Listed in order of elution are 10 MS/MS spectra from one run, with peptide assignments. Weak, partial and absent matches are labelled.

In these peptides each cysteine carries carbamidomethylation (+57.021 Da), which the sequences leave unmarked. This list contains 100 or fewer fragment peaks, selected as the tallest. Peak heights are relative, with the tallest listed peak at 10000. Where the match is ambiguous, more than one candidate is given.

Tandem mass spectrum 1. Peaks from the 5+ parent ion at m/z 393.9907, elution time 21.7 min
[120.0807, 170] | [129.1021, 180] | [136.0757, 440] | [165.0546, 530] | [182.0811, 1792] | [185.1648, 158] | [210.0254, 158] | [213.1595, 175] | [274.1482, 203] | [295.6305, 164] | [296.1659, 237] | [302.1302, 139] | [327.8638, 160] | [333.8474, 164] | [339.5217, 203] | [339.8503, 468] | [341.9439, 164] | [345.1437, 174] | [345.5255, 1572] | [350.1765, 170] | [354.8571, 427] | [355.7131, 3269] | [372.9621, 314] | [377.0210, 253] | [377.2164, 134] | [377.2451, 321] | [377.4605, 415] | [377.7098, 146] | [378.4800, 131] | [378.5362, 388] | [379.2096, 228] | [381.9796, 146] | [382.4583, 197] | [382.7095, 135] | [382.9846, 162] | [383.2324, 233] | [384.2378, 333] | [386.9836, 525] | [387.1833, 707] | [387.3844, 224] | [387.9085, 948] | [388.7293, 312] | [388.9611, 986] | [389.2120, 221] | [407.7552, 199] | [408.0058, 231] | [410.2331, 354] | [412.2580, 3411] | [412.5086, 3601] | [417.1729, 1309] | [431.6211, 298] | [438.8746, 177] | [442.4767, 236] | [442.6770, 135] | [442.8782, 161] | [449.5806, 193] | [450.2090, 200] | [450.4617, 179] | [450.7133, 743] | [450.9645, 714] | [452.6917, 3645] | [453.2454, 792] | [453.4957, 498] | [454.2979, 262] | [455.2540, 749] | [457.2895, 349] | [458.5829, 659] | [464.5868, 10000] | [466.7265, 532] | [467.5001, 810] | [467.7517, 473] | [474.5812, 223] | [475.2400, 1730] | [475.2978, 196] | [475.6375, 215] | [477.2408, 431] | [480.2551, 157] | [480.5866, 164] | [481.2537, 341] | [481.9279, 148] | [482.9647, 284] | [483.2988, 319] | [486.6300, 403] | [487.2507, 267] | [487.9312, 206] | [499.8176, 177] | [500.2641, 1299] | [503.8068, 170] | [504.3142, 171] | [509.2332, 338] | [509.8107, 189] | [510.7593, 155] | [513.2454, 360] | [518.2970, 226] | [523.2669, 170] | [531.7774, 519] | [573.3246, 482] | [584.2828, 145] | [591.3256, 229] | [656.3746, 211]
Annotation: 295.6305 y4(2+); 417.1729 y6(2+) +NE; 452.6917 y7(2+) +A; 302.1302 y7(3+); 509.2332 y8(2+) +I; 129.1021 b2(2+) +KK; 274.1482 b6(3+); 475.2400 b7(2+) +E; 531.7774 b8(2+) +I; 354.8571 b8(3+); 378.5362 b9(3+) +A; 466.7265 b7-NH3(2+); 523.2669 b8-NH3(2+); 136.0757 Imm-Y
Ranking: {"KKERYDEIANEM(+15.99)RHM": "45%", "KKERYDEIANEMRHM(+15.99)": "15%", "something else": "40%"}
The peaks do not settle the modification site.

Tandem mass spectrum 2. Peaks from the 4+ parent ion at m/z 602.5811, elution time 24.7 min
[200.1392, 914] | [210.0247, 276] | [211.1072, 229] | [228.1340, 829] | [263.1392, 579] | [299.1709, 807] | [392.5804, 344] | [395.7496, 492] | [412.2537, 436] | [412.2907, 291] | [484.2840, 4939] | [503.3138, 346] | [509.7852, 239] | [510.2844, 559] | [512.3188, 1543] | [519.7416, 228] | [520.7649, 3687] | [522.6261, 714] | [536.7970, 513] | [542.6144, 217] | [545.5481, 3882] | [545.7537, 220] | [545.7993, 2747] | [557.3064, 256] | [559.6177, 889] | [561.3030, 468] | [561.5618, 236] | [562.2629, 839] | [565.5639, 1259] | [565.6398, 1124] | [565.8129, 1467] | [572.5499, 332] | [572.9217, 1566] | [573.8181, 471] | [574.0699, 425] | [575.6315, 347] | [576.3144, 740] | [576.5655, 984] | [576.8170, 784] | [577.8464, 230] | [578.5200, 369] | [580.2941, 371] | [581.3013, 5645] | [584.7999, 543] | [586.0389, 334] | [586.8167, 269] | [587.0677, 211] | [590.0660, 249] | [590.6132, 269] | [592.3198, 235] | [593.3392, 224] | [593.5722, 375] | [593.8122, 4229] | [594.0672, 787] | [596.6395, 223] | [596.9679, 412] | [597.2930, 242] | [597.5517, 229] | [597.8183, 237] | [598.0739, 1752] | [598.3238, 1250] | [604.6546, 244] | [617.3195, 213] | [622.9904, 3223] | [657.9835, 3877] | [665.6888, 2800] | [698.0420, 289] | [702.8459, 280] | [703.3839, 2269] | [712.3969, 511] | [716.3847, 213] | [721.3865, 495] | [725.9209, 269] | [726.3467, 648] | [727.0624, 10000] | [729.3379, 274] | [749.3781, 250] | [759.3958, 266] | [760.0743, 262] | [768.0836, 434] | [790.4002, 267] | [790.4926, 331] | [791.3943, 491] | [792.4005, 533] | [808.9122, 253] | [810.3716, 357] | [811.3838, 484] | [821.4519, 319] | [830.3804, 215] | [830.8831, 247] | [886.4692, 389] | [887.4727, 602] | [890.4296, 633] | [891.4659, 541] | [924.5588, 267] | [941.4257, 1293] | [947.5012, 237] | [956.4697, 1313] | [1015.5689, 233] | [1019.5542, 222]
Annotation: 725.9209 y12(2+); 484.2840 y12(3+); 522.6261 y13(3+) +D; 565.6398 y14(3+) +E; 622.9904 y16(3+) +GD; 665.6888 y17(3+) +K; 703.3839 y18(3+) +L; 727.0624 y19(3+) +A; 545.5481 y19(4+); 573.8181 y20(4+) +I; 228.1340 b2 +NI; 299.1709 b3 +A; 412.2537 b4 +L; 712.3969 b7 +KGD; 956.4697 b9 +ED; 211.1072 b2-NH3; 200.1392 a2; 598.0739 p-NH3(4+); 545.7993 y19(4+) M+1; 574.0699 y20(4+) M+1; 598.3238 p-NH3(4+) M+1
Ranking: {"NIALKGDEDFEAKRKARAARF selected as M+1": "90%"}
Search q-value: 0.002
Taxon: Chlamydomonas reinhardtii

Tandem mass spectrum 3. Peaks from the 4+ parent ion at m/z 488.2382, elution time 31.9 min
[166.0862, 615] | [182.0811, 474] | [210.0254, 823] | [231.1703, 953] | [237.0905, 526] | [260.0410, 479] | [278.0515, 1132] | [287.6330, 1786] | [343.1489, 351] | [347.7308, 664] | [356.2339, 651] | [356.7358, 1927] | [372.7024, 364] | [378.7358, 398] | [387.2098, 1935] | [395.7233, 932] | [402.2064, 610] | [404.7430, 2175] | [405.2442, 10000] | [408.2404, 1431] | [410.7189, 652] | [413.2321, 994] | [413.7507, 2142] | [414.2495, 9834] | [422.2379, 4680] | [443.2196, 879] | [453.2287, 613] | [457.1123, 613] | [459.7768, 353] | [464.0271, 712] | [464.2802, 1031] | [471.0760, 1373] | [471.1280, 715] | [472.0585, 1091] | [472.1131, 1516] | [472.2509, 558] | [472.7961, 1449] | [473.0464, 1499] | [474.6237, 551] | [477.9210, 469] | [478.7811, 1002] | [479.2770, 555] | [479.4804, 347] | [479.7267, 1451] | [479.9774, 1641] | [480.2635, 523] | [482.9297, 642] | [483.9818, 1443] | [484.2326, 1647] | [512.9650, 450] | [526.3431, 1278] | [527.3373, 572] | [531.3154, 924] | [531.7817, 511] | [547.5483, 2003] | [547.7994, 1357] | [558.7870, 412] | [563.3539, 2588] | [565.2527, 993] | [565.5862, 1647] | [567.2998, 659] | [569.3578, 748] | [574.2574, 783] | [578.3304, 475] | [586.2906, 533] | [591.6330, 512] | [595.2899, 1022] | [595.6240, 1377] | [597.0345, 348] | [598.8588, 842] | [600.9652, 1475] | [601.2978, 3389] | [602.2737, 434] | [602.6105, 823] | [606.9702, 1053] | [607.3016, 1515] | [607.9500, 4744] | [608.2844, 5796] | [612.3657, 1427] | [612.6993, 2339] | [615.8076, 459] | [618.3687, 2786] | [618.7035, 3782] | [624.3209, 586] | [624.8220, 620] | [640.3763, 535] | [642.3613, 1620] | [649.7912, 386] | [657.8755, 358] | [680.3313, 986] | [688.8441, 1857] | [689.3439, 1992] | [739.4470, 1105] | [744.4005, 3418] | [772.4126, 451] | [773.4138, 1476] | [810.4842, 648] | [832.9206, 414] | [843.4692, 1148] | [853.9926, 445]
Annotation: 443.2196 y3 +RHM; 574.2574 y4 +M; 287.6330 y4(2+); 565.2527 y13(3+); 607.9500 y14(3+) +K; 410.7189 b6(2+); 531.7817 b8(2+) +EI; 567.2998 b9(2+) +A; 624.3209 b10(2+) +N; 688.8441 b11(2+) +E; 600.9652 b14(3+) +MRH; 343.1489 y5-H2O(2+); 402.2064 b6-NH3(2+); 558.7870 b9-NH3(2+); 615.8076 b10-NH3(2+); 680.3313 b11-NH3(2+); 483.9818 p-NH3(4+); 484.2326 p-NH3(4+) M+1; 565.5862 y13(3+) M+1; 608.2844 y14(3+) M+1; 624.8220 b10(2+) M+1; 689.3439 b11(2+) M+1
Ranking: {"KKERYDEIANEMRHM": "90%"}
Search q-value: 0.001

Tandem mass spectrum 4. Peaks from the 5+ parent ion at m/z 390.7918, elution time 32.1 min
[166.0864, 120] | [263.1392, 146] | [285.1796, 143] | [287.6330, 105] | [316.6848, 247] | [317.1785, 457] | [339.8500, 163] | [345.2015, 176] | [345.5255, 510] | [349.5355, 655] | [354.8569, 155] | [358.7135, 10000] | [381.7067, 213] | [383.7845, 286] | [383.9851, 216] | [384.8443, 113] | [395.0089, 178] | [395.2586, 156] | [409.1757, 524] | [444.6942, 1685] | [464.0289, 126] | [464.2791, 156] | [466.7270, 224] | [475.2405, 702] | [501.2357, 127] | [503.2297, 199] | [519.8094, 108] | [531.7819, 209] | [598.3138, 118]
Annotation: 287.6330 y4(2+); 409.1757 y6(2+) +NE; 444.6942 y7(2+) +A; 501.2357 y8(2+) +I; 475.2405 b7(2+); 531.7819 b8(2+) +I; 354.8569 b8(3+); 466.7270 b7-NH3(2+)
Ranking: {"KKERYDEIANEMRHM": "90%"}
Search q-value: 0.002

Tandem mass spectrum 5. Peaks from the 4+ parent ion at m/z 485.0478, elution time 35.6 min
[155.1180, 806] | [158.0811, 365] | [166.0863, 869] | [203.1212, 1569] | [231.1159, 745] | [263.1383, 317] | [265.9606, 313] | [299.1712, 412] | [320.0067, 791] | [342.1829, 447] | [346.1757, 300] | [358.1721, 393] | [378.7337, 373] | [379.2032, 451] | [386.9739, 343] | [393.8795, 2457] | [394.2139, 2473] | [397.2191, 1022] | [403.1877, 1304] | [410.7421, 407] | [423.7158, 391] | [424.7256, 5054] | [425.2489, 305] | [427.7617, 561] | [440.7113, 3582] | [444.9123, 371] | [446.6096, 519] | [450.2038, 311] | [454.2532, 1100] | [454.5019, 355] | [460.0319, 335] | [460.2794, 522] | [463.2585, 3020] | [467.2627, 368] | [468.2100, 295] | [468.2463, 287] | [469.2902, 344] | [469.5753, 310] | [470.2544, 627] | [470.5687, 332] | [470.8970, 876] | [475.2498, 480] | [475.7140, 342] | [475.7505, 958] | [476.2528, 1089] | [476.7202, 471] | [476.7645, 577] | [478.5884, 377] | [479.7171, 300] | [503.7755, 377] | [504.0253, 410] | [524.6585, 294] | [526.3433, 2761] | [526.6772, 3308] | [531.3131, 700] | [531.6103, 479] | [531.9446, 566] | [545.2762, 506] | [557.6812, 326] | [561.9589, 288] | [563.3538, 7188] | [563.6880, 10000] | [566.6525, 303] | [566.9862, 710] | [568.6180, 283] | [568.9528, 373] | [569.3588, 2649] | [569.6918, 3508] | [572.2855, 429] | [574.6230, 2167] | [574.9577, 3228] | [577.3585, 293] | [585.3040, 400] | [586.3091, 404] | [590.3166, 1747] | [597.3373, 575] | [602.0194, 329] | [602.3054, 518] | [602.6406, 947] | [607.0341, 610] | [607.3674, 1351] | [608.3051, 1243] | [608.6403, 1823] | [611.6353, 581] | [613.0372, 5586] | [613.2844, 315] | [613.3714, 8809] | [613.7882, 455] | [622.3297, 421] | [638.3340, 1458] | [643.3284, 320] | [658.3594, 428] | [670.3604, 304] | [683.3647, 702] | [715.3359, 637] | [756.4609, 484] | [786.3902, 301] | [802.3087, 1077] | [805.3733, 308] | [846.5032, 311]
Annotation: nothing assigned
Ranking: no confident match

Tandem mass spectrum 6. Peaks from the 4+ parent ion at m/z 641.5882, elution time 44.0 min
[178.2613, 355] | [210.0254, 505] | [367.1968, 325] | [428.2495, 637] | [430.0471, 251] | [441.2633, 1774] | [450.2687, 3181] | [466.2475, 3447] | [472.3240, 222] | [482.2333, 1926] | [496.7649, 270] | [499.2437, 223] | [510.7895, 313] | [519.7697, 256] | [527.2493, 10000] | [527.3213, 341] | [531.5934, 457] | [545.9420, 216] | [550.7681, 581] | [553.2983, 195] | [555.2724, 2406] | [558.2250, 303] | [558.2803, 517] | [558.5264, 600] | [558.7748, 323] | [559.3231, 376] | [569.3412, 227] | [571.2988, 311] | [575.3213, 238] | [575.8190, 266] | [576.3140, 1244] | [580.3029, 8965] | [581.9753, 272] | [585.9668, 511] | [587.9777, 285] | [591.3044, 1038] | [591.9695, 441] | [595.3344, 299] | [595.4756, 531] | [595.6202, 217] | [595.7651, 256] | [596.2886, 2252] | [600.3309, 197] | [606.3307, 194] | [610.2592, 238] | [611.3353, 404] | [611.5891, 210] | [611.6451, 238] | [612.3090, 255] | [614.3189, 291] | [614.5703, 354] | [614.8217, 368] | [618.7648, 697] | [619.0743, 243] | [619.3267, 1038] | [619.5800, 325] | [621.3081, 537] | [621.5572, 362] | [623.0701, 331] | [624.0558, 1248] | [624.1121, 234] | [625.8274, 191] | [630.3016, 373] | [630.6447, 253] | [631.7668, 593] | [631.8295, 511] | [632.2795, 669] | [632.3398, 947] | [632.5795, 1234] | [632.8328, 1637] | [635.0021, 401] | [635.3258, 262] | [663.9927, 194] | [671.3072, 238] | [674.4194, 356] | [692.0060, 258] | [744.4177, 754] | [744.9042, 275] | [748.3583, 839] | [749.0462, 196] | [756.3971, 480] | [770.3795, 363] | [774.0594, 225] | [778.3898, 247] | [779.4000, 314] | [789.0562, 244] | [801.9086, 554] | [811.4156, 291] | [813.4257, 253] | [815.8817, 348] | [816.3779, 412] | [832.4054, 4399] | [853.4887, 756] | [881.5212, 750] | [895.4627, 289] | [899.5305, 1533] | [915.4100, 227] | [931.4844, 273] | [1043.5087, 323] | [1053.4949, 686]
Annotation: 472.3240 y4; 674.4194 y6 +TT; 899.5305 y8 +PQ; 450.2687 y8(2+); 748.3583 b12(2+); 499.2437 b12(3+); 531.5934 b13(3+) +P; 832.4054 b14(2+) +A; 555.2724 b14(3+); 663.9927 b17(3+) +PQT; 881.5212 y8-H2O; 441.2633 y8-H2O(2+)
Ranking: {"LVKLCEQHNVNCPAPQTTARLL selected as M+1": "90%"}
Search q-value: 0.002
Taxon: Chlamydomonas reinhardtii

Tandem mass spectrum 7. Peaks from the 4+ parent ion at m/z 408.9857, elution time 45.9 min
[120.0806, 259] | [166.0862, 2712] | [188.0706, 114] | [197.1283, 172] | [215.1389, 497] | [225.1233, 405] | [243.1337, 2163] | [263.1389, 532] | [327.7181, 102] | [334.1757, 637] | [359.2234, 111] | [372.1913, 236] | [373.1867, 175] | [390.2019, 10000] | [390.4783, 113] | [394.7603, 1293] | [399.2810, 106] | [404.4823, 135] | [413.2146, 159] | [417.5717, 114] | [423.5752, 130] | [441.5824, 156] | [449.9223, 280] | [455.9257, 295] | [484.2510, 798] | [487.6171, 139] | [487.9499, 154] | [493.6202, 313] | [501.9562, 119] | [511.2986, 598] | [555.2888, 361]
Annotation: 166.0862 y1 +F; 423.5752 y10(3+); 455.9257 y11(3+) +P; 493.6202 y12(3+) +L; 404.4823 p-H2O(4+); 120.0806 Imm-F
Ranking: {"GPLPHTLEPQLRKF": "40%", "something else": "60%"}

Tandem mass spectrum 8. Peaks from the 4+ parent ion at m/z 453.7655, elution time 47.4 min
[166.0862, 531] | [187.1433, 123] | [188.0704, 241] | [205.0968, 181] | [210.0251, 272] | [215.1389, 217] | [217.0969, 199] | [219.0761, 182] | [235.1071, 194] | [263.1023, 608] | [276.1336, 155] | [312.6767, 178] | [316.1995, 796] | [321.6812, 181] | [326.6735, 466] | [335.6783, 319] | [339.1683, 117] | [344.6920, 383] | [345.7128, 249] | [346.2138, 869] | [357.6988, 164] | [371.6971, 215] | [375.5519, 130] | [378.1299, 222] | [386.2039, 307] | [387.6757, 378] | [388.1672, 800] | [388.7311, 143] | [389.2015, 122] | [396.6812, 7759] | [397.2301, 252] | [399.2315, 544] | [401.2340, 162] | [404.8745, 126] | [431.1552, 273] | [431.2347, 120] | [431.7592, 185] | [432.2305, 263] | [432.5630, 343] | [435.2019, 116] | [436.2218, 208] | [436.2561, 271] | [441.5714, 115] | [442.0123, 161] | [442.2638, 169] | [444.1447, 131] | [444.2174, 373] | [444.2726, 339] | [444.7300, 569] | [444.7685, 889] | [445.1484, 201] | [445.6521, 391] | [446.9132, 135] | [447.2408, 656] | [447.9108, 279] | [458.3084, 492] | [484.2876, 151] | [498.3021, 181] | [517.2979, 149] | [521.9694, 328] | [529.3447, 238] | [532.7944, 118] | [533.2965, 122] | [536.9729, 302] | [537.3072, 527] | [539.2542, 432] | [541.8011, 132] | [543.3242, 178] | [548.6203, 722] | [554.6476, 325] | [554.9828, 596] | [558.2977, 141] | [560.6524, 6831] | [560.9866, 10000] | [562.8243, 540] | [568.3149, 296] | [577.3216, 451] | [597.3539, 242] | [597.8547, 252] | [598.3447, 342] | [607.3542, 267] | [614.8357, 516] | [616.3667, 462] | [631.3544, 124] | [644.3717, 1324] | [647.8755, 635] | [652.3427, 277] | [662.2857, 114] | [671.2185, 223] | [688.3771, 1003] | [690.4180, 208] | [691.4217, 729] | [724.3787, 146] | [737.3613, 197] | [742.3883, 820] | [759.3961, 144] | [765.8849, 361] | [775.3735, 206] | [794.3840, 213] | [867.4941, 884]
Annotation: 389.2015 y4; 517.2979 y5 +K; 616.3667 y6 +V; 498.3021 b9(2+); 562.8243 b10(2+) +E; 375.5519 b10(3+); 598.3447 b11(2+) +A; 399.2315 b11(3+); 647.8755 b12(2+) +V; 536.9729 b15(3+) +KGE; 560.6524 b16(3+) +A; 537.3072 b15(3+) M+1; 560.9866 b16(3+) M+1
Ranking: {"ALRKVADLQEAVKGEAL selected as M+1": "80%", "something else": "20%"}

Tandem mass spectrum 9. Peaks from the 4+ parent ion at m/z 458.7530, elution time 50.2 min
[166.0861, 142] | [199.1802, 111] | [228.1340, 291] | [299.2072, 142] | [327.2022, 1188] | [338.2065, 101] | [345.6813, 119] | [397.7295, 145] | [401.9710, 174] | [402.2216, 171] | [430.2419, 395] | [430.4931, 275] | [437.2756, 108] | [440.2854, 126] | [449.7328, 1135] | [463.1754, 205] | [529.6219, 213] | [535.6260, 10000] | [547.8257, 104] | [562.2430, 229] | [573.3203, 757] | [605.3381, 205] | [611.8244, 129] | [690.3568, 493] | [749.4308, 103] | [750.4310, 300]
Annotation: 397.7295 y6(2+); 611.8244 y10(2+); 535.6260 y14(3+); 401.9710 y14(4+); 573.3203 y15(3+) +I; 430.2419 y15(4+); 228.1340 b3 +GGI; 402.2216 y14(4+) M+1; 430.4931 y15(4+) M+1
Ranking: {"GGIPATIEAVEKRKAEY": "85%", "something else": "15%"}
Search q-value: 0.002
Taxon: Chlamydomonas reinhardtii

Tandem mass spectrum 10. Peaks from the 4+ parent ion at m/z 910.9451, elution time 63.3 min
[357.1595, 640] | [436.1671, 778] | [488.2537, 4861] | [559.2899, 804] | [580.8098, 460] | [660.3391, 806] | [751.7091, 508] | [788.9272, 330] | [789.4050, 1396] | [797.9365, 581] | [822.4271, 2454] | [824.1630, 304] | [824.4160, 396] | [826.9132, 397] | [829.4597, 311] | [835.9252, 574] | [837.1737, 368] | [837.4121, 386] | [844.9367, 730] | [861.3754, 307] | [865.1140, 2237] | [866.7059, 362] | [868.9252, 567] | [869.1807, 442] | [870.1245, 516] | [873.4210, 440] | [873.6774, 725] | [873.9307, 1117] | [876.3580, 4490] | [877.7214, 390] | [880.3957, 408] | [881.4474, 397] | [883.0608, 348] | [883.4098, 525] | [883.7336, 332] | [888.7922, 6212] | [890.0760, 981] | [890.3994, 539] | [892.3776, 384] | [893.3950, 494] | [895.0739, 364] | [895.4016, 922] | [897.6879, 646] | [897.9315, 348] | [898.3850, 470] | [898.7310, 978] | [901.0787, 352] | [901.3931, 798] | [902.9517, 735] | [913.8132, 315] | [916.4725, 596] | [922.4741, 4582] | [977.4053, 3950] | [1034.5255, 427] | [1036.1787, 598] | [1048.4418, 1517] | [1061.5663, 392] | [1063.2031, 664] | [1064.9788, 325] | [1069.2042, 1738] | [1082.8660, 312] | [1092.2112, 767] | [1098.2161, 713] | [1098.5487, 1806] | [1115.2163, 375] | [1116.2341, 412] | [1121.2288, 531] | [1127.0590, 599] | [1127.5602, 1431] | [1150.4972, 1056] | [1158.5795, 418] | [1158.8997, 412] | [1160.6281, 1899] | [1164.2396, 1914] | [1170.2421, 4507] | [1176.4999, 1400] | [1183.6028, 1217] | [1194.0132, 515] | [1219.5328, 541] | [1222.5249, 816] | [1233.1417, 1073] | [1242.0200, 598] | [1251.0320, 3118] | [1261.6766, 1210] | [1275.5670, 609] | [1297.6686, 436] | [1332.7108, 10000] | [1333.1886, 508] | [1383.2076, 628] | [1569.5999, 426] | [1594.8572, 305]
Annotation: 436.1671 y4; 876.3580 y8; 977.4053 y9 +T; 1048.4418 y10 +A; 1176.4999 y11 +Q; 1275.5670 y12 +V; 1158.5795 y22(2+); 1127.0590 b22(2+); 751.7091 b22(3+); 1183.6028 b23(2+) +I; 789.4050 b23(3+); 1233.1417 b24(2+) +V; 822.4271 b24(3+); 865.1140 b25(3+) +Q; 888.7922 b26(3+) +A; 1383.2076 b27(2+) +T; 922.4741 b27(3+); 1036.1787 b30(3+) +PDE; 1069.2042 b31(3+) +V; 1098.2161 b32(3+) +S; 1170.2421 b34(3+) +SE; 1098.5487 b32(3+) M+1; 1127.5602 b22(2+) M+1
Ranking: {"VVIGVDENDQNAAKNNKGSVEAIVQATPDEVSSEN": "90%"}
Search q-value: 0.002
Taxon: Chlamydomonas reinhardtii

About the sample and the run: Taxon: Chlamydomonas reinhardtii. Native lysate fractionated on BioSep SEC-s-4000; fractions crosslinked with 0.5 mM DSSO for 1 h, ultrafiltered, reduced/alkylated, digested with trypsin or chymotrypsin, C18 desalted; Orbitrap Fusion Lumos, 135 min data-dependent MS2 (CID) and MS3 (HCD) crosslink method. Experimental condition: run type: fraction series; strain: UTEX 90; material: whole-cell native extract; treatment: DSSO crosslinking (0.5 mM, 1 hour); extract: size exclusion chromatography fraction of native extract; fraction: SEC fraction 15. Protease: chymotrypsin. These are CID spectra acquired on Orbitrap Fusion Lumos.